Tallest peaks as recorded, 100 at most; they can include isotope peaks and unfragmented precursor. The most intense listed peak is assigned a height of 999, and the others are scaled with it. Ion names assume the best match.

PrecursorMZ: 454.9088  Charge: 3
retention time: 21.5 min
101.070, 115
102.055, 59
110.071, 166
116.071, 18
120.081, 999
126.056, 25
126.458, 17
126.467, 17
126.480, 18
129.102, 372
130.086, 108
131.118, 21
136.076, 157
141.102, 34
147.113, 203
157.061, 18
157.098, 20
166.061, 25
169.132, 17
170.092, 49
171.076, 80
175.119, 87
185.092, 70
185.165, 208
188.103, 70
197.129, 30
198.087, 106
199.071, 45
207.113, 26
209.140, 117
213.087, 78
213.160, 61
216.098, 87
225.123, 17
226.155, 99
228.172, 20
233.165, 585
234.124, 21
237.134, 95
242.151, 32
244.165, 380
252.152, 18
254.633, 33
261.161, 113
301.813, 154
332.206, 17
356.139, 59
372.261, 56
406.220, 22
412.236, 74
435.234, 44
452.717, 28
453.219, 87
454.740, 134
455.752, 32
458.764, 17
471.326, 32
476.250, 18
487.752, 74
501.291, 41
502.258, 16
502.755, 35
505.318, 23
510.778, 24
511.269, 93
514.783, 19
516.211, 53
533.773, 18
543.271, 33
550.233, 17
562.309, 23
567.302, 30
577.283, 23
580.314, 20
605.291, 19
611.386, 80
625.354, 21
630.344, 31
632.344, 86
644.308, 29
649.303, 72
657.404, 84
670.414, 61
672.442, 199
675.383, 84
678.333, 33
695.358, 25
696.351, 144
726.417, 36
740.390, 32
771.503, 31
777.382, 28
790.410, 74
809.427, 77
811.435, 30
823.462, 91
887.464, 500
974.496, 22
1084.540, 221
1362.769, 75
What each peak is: 101.070 imm Q, 120.081 imm F, 129.102 y1-H2O, 130.086 y1-NH3, 147.113 y1, 157.098 SP-CO internal, 185.092 SP internal, 188.103 QS-CO internal, 198.087 QS-H2O internal, 213.087 PD internal, 216.098 QS internal, 226.155 y2-H2O, 228.172 VK internal, 233.165 a2, 242.151 LQ internal, 244.165 y2, 261.161 b2, 372.261 y3, 435.234 y8-H2O 2+, 455.752 y9-CH4SO 2+, 471.326 y4, 476.250 b4, 487.752 y9 2+, 516.211 PDGM[Oxidation]V internal, 543.271 y10-NH3 2+, 611.386 y6-CH4SO, 644.308 PDGM[Oxidation]VK internal, 675.383 y6, 726.417 y7-CH4SO, 790.410 y7, 823.462 y8-CH4SO, 887.464 y8, 974.496 y9, 1084.540 y10-H2O
Top candidate: FLQSPDGM[Oxidation]VKPK
P(correct): 99%
Theoretical neutral mass: 1361.7013 Da
Error: +2.4 ppm
Organism: Sordaria macrospora

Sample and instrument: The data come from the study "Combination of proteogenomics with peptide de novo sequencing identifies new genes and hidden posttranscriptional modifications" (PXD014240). The analysed material came from Sordaria macrospora. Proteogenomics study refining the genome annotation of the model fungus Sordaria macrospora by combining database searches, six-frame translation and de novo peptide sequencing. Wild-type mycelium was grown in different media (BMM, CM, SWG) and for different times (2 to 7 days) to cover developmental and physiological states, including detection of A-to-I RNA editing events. Conditions of this sample: strain: R19027 (wild type); genotype: wild type; genome: PRJNA391581; material: mycelium; time: 7 days; medium: BMM liquid medium; method: trypsin digestion, pH 8. Digested with trypsin.